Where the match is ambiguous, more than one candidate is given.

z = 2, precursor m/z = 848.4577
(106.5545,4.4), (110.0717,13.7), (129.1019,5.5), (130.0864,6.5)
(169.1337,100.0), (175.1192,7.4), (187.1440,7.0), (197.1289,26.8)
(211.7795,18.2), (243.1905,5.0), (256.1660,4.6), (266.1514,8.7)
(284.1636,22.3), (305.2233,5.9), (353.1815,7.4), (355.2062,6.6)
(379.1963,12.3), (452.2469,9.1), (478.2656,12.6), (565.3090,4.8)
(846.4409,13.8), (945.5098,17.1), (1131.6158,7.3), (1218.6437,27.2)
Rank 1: [Gln->pyro-Glu]-QAVPVSSVVTFAATAHK - 90%
Modified residues: cyclisation to pyroglutamate on the N-terminus
Elemental formula: C77H122N20O23
Calculated monoisotopic mass: 1694.8992 Da
Precursor mass error: +1.0 ppm
Share of listed intensity explained: 35%
Bonds covered: 6 of 16
From protein: Lipoprotein transmembrane (H16_A1108, Q0KCM2)
Position in protein: 134-150
Peak assignments: 1218.6437 = y12, 945.5098 = y9, 846.4409 = y8, 110.0717 = immonium H, 478.2656 = b5, 379.1963 = b4, 1131.6158 = y11, 355.2062 = y3, 130.0864 = y1-17, 129.1019 = y1-18

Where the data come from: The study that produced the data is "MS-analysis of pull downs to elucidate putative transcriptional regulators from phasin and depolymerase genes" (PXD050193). Biological source: Cupriavidus necator H16. Recorded for this sample: strain: Re2058/pCB113 (derived from H16); material: promoter pull-down eluate from crude protein extract; medium: mineral salts medium with canola oil and urea; treatment: promoter DNA pull-down. Proteins were proteolysed with trypsin. Acquisition instrument: Q Exactive HF. Fragment m/z values are singly charged equivalents where a charge could be assigned, and as recorded otherwise.